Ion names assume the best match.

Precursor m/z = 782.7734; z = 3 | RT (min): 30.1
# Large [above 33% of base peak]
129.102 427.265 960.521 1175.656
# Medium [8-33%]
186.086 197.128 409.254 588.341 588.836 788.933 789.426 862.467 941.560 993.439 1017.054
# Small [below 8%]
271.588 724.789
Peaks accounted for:
- y9, 941.560
- y11 +PH, 1175.656
- y11^2, 588.341
- y16^2, 788.933
- y17^2 +F, 862.467
- y19^2 +PV, 960.521
- y20^2 +L, 1017.054
- b2 +GQ, 186.086
- b4 +KL, 427.265
- b4-H2O, 409.254
- PV internal, 197.128
Best candidate: GQKLPVFSGSGLPHAQLAAQIAR
How sure: 0.90
Competing matches: none
Chemical formula: C105H172N32O29 | Monoisotopic mass: 2345.2968 Da | Intensity explained: 74% | Bonds covered: 7 of 22 | From protein: V-type ATP synthase beta chain (atpB, A0A4P9C4Y7) | Precursor neutral mass: 2345.298 Da

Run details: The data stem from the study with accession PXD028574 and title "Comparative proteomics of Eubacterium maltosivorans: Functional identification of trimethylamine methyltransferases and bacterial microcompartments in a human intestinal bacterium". Source species: Eubacterium maltosivorans. Sample conditions: material: cells; medium: basal medium with 2.5 g/L peptone and 2.5 g/L yeast extract; treatment: betaine; dose: 20 mM; time: late exponential phase. The digest was prepared with trypsin. Acquisition details: instrument Orbitrap Exploris 480, fragmentation HCD.